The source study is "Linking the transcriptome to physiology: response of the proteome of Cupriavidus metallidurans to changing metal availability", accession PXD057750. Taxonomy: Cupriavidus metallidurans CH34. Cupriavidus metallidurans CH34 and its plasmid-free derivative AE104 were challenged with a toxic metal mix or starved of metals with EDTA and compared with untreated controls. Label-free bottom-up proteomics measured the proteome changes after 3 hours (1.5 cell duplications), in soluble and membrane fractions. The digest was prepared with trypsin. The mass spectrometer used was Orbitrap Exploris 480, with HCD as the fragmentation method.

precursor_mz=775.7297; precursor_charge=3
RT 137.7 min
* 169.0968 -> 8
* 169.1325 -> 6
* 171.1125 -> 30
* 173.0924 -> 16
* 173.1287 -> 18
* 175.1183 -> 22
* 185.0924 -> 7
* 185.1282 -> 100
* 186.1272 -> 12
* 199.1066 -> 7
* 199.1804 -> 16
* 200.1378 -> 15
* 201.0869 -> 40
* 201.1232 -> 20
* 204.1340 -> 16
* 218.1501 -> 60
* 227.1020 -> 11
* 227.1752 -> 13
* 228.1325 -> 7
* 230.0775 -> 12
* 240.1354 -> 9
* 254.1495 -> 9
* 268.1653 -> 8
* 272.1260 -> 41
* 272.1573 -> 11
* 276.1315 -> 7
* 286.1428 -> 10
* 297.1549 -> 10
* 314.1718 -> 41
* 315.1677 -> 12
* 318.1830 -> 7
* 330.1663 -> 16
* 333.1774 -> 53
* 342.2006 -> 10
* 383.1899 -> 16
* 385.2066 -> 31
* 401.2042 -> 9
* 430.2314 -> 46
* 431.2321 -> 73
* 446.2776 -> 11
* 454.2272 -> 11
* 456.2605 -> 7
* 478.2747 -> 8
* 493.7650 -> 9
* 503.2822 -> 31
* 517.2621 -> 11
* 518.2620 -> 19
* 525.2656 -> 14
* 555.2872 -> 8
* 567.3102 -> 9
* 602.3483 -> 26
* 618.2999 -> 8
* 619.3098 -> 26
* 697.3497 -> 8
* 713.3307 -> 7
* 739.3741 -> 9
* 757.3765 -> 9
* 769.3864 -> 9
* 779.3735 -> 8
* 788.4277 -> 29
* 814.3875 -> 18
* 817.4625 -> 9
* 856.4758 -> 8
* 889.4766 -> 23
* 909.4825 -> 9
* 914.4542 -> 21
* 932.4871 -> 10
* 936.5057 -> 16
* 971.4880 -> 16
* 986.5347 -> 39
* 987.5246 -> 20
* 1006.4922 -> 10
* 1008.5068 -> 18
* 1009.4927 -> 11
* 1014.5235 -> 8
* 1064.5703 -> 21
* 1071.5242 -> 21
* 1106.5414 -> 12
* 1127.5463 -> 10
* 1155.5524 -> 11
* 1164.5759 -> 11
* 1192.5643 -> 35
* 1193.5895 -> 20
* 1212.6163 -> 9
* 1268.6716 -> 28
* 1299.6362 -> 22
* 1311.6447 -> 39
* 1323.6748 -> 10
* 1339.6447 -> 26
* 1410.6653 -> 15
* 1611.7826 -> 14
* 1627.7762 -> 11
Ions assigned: none
Candidate: unidentified